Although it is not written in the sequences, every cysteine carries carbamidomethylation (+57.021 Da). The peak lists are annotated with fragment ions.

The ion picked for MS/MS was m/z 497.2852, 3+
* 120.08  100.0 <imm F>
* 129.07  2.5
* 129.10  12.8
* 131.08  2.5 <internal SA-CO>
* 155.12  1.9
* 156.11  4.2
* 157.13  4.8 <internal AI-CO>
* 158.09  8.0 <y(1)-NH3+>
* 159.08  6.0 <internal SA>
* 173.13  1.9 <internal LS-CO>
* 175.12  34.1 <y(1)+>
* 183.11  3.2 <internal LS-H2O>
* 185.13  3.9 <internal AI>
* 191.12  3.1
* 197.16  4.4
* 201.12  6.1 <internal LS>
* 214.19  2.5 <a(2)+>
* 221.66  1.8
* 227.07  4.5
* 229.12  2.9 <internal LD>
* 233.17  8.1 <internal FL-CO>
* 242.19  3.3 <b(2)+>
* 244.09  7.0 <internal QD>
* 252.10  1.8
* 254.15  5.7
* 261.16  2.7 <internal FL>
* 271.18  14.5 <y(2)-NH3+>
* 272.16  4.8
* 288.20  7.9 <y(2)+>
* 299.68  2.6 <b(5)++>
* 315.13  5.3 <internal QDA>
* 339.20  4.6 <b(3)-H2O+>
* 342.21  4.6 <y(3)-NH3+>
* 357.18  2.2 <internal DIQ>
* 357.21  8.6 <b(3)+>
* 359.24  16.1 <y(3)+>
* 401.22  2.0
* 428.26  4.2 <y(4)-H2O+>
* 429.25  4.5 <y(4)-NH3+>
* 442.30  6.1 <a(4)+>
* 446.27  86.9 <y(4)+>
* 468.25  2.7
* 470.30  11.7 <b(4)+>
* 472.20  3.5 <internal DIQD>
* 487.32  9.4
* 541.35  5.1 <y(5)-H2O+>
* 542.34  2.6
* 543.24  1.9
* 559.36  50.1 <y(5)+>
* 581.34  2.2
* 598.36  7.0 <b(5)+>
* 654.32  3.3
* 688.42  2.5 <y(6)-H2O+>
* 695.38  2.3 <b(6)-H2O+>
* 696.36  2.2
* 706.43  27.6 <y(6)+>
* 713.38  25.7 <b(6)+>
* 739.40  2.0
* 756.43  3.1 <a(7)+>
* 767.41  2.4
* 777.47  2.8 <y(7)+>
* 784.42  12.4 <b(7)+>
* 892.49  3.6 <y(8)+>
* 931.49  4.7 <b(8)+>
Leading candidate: KLDIQDAFLSAIR (99%)
PTMs: none | Molecular formula: C67H112N18O20 | Theoretical neutral mass: 1488.8300 Da | Precursor mass error: +2.5 ppm | Matched intensity: 87% | Bond coverage: 11 of 12 | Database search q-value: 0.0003 | Precursor neutral mass: 1488.834 Da | Stretches of unproven order: K1-L2

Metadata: The protease here was trypsin. Fragmentation was carried out by HCD, with Q Exactive as the instrument.